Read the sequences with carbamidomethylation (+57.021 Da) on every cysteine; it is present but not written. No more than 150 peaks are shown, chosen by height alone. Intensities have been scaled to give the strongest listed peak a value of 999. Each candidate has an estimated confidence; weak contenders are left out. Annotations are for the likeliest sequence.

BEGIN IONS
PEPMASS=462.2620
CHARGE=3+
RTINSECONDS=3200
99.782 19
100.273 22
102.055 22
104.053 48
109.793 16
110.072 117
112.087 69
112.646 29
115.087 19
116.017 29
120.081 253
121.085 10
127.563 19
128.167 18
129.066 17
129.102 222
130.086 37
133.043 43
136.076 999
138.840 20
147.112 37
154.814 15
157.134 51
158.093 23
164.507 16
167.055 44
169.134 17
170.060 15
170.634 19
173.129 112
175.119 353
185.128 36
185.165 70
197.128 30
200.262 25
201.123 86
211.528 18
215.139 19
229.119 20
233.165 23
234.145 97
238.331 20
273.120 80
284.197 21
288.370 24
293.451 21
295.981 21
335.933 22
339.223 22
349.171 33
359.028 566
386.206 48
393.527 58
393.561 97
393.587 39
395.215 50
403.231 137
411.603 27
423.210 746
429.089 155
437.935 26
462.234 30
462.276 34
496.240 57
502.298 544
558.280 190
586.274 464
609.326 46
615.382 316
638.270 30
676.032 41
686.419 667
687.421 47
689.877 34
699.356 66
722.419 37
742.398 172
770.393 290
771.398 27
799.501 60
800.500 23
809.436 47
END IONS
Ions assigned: immonium E = 102.055; immonium H = 110.072; immonium R-NH3 = 112.087; immonium Y = 136.076; int(LA-CO) = 157.134; y1-NH3 = 158.093; y1 = 175.119; int(LA) = 185.128; int(LD-CO) = 201.123; int(LD) = 229.119; y2-NH3 = 273.120; int(AIV) = 284.197; y3-NH3 = 386.206; a3 = 395.215; y3 = 403.231; b3 = 423.210; y4 = 502.298; a4 = 558.280; b4 = 586.274; y5 = 615.382; y6 = 686.419; y6 isotope = 687.421; b5 = 699.356; a6 = 742.398; b6 = 770.393; b6 isotope = 771.398; y7 = 799.501; y7 isotope = 800.500
Candidate: REHYLAIVLDR - near certain, 99%
PTMs: none
Calculated monoisotopic mass: 1383.7623 Da
Error: +1.4 ppm
Share of listed intensity explained: 67%
Bond coverage: 7 of 10
From protein: Succinate--CoA ligase [ADP-forming] subunit beta, mitochondrial (A0A3Q0KS94)
Taxon: Schistosoma mansoni
Measured neutral mass: 1383.764 Da

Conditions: Sample origin: Schistosoma mansoni. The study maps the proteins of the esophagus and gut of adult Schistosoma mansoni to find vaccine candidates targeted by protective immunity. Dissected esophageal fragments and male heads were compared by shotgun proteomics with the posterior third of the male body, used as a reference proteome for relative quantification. The sample: material: esophageal fragment; time: adult, 45 days after mouse infection. Protease for the digest: trypsin.